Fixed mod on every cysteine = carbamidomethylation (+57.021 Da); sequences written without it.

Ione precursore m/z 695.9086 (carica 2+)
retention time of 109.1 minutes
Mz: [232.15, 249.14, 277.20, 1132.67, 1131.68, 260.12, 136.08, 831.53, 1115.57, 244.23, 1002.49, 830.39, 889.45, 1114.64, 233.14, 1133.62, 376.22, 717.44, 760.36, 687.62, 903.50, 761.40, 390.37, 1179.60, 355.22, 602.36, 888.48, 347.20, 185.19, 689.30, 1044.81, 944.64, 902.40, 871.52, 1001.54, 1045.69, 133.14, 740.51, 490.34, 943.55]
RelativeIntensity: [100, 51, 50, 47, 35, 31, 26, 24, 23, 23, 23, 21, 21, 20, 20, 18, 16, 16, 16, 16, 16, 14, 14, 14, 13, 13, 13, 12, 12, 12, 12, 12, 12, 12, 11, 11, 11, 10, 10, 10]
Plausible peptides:
- IYIIQAFGLQPK (confidence 0.99)
Theoretical neutral mass: 1389.8020 Da
Precursor error: +0.4 ppm
Matched intensity: 39%
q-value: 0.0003
Species: Danio rerio
Measured neutral mass: 1389.803 Da
Order not shown by the fragments: I1-Y2, F7-Q10, P11-K12
Peak annotations: [(136.08, "imm Y"), (244.23, "y2+"), (249.14, "a2+"), (277.20, "b2+"), (355.22, "y3-NH3+"), (390.37, "b3+"), (689.30, "y6+"), (760.36, "y7+"), (831.53, "b7-H2O+"), (871.52, "y8-NH3+"), (888.48, "y8+"), (889.45, "b8-NH3+"), (1001.54, "y9+"), (1002.49, "b9-NH3+"), (1114.64, "y10+")]

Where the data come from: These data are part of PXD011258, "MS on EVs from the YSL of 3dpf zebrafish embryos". Organism(s): Danio rerio. The sample: material: extracellular vesicles. Cleavage enzyme: trypsin. Fragment spectra were generated by HCD and measured on LTQ Orbitrap. Expect fragment mass errors of up to 0.5 m/z.